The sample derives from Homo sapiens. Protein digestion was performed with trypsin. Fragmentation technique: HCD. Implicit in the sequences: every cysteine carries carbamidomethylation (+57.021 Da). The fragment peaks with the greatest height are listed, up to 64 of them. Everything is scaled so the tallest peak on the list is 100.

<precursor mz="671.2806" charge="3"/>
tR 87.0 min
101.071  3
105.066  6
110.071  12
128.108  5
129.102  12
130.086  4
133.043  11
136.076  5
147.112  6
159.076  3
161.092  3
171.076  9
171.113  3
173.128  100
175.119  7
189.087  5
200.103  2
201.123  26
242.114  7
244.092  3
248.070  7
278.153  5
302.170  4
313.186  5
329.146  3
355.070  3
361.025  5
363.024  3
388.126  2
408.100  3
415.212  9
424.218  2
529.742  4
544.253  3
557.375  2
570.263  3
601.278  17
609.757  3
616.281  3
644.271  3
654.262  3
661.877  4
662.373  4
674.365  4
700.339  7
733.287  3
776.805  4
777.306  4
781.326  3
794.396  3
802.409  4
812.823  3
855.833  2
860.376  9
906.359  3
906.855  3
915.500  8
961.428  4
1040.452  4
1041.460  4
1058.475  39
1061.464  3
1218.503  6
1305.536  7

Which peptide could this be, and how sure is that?
SITSASCSCPTCVGEHMK
Estimated probability: 99%

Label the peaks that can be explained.
Imm-H (110.071), y(1)-18 (129.102), y(1)-17 (130.086), Imm-C(cam) (133.043), y(1) (147.112), int(SA) (159.076), int(TS-28) (161.092), int(TS-18) (171.076), a(2) (173.128), int(TS) (189.087), b(2) (201.123), int(SC) (248.070), y(2) (278.153), b(3) (302.170), int(CSC) (408.100), y(3) (415.212), y(9)(2+) (529.742), y(4) (544.253), y(5) (601.278), y(10)(2+) (609.757), y(11)-18(2+) (644.271), y(6) (700.339), y(12)(2+) (733.287), y(13)(2+) (776.805), y(13)(2+)+i (777.306), y(15)(2+) (855.833), y(7) (860.376), y(16)(2+) (906.359), y(16)(2+)+i (906.855), y(8) (961.428), y(9)-18 (1040.452), y(9)-17 (1041.460), y(9) (1058.475), y(10) (1218.503), y(11) (1305.536)

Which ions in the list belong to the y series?
y1, y2, y3, y4, y5, y6, y7, y8, y9, y10, y11, y12, y13, y15 and y16.

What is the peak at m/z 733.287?
Identity of m/z 733.287: y(12)(2+) - the last 12 residues (CSCPTCVGEHMK), charge 2+.

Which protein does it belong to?
Ly6/PLAUR domain-containing protein 4 (LYPD4, Q6UWN0), residues 134 to 151.

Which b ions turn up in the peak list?
b2 and b3.